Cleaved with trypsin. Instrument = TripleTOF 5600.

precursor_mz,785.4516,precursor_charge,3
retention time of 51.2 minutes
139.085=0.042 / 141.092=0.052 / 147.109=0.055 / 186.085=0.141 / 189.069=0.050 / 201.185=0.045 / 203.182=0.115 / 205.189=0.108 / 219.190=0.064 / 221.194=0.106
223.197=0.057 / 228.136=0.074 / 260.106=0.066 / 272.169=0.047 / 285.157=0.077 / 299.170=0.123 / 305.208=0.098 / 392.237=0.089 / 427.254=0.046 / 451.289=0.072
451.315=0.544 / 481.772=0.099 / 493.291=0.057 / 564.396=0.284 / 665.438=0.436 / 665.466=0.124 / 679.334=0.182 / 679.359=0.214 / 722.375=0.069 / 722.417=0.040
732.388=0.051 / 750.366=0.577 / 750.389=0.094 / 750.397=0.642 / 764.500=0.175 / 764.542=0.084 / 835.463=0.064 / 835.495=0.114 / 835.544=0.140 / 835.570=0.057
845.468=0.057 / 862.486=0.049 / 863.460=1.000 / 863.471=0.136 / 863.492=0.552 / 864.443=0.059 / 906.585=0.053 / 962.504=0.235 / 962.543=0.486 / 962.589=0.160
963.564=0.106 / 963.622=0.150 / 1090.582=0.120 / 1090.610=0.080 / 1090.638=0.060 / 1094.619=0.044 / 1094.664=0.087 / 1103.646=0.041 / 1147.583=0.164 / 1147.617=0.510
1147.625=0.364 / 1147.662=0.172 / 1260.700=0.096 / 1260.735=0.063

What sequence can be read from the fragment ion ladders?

The precursor's neutral mass is 2353.333 Da, given m/z 785.4516 and charge 3+.

y series, C-terminal end first, starting from the mass of water plus a proton (19.018):
y1 451.315: +432.297 = K(+304.21)
y2 564.396: +113.081 = L/I
y3 665.438: +101.042 = T
y5 835.544: +170.106 = tentatively A + V, or G + L/I, order unknown
y6 906.585: +71.041 = A
y7 963.622: +57.037 = G
y8 1094.664: +131.042 = M
From the final y ion to the full peptide (MH+): 1259.68 = an unassigned stretch

b ladder, starting at 1.007 for a proton, read from the N-terminus:
b2 493.291: +492.284 = tentatively G + M, or S + T, after taking off the terminal +304.21, order unknown
b 679.359: +186.068 = tentatively W, or A + D, or E + G, order unknown
b 750.397: +71.038 = A
b 863.471: +113.074 = L/I
b 962.543: +99.072 = V
b 1090.610: +128.067 = Q
b 1147.625: +57.015 = G
b 1260.700: +113.075 = L/I

What the steps support is <492.284><186.068>ALVQGLMGA<170.106>TLK(itraq8); they leave the rest open. L is written for L/I.

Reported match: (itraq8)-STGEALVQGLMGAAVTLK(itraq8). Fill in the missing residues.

492.284 = (itraq8)-ST (calculated 492.285)
186.068 = GE (calculated 186.064)
170.106 = AV (calculated 170.106)
The peptide's calculated mass is 2353.350 Da.

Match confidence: near certain
Annotation: y1 451.32, y2 564.40, y3 665.44, y5 835.54, y6 906.59, y7 963.62, y8 1094.66, b2 493.29, b4 679.36, b5 750.40, b6 863.47, b7 962.54, b8 1090.61, b9 1147.63, b10 1260.70, b5-H2O 732.39, b6-H2O 845.47, int(MGA) 260.11, int(VQG) 285.16, int(QGL) 299.17